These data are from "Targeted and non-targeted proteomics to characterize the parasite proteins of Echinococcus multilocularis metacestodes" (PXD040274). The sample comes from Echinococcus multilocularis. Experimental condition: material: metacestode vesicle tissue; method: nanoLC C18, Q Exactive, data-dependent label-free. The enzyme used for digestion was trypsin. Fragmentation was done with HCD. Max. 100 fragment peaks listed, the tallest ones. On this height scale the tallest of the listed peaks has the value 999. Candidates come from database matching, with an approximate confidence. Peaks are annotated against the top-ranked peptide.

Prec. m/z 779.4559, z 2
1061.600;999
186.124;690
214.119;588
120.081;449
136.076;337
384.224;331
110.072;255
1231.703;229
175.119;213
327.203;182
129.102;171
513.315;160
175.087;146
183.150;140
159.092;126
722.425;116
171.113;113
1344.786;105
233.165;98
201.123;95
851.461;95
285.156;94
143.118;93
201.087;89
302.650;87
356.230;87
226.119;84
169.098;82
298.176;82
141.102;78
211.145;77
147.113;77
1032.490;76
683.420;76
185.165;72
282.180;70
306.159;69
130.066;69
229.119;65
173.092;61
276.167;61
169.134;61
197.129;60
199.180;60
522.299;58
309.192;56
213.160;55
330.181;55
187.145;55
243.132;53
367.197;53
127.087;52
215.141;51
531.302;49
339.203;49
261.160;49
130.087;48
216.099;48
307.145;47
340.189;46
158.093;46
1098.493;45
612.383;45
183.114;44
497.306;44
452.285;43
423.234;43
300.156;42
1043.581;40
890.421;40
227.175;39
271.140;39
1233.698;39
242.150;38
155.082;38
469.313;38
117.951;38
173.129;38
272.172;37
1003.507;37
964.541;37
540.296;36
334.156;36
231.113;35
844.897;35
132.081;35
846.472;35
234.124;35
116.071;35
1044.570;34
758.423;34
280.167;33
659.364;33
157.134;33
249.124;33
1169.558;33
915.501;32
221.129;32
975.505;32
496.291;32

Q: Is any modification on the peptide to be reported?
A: No, none.

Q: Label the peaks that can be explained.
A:
y1: 175.119
y3: 423.234
y4: 522.299
y6: 722.425
y7: 851.461
y8: 964.541
y9: 1061.600
y9++: 531.302
y11: 1231.703
y12: 1344.786
b2: 214.119
b3: 327.203
b4: 384.224
b5: 497.306
y1-NH3: 158.093
y9-H2O: 1043.581
y9-NH3: 1044.570
b3-H2O: 309.192
b4-NH3: 367.197
a2: 186.124
a4: 356.230
a5: 469.313
IG-CO internal: 143.118
IG internal: 171.113
SL-CO internal: 173.129
SL-H2O internal: 183.114
IP-CO internal: 183.150
VI-CO internal: 185.165
SL internal: 201.123
IP internal: 211.145
VI internal: 213.160
LE-CO internal: 215.141
TF-CO internal: 221.129
TF-H2O internal: 231.113
LE internal: 243.132
TF internal: 249.124
PLE internal: 340.189
imm(F): 120.081

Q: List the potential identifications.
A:
#1 NVIGIPLESLVTFR: 99%

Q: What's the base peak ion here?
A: m/z 1061.600 corresponds to y9, i.e. the last 9 residues (PLESLVTFR), charge 1+.

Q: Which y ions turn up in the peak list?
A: y1, y3, y4, y6, y7, y8, y9, y11 and y12.